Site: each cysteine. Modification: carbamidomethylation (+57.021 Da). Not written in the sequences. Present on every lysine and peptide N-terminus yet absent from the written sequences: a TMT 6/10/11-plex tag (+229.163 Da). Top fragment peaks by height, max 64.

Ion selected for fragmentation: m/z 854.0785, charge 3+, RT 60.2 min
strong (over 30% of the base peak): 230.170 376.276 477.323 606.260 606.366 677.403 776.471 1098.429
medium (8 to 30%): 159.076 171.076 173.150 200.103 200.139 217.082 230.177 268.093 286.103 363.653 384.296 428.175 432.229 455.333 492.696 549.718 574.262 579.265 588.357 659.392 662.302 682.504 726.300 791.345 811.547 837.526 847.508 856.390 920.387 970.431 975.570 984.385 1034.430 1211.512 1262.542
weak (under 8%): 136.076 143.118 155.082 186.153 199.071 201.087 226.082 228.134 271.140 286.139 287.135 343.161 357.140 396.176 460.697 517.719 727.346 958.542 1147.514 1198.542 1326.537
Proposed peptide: SDM[+15.9949]M[+15.9949]EENIDTSAQAVAETK (99%)
Mods: oxidation on M3 and oxidation on M4; Chemical formula: C98[13C]8H176N24[15N]2O42S2; Theoretical neutral mass: 2559.2086 Da; Mass error: +2.0 ppm; Bond coverage: 14 of 18; Protein match: High mobility group nucleosome-binding domain-containing protein 5 (HMGN5, P82970); Position in protein: 49-67; Organism: Homo sapiens; Neutral mass: 2559.214 Da
Peak annotations:
mz,ion
677.403,y4
230.170,cleaved tag
477.323,y2
376.276,y1
606.366,y3
776.471,y5
1098.429,b7
579.265,b3
847.508,y6
432.229,b2
984.385,b6
1034.430,b7-CH4SO
726.300,b4
200.103,int AQ
920.387,b6-CH4SO
791.345,b5-CH4SO
217.082,int DT
1211.512,b8
1262.542,b9-CH4SO
200.139,int NI-CO
159.076,int SA
588.357,y3-H2O
662.302,b4-CH4SO
659.392,y4-H2O
975.570,y7
271.140,int AQA
199.071,int DT-H2O
1147.514,b8-CH4SO
287.135,int SAQ
1326.537,b9
228.134,int NI
958.542,y7-NH3
343.161,int NID
201.087,int AE

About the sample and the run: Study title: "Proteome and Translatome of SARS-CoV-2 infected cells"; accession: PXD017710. Source organism: Homo sapiens. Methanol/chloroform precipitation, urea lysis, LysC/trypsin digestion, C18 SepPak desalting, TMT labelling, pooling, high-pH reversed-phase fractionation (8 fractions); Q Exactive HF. The sample: run type: fraction series; material: cells; fraction: 2. The sample was digested using trypsin. Spectra were acquired by HCD fragmentation; the instrument was Q Exactive HF.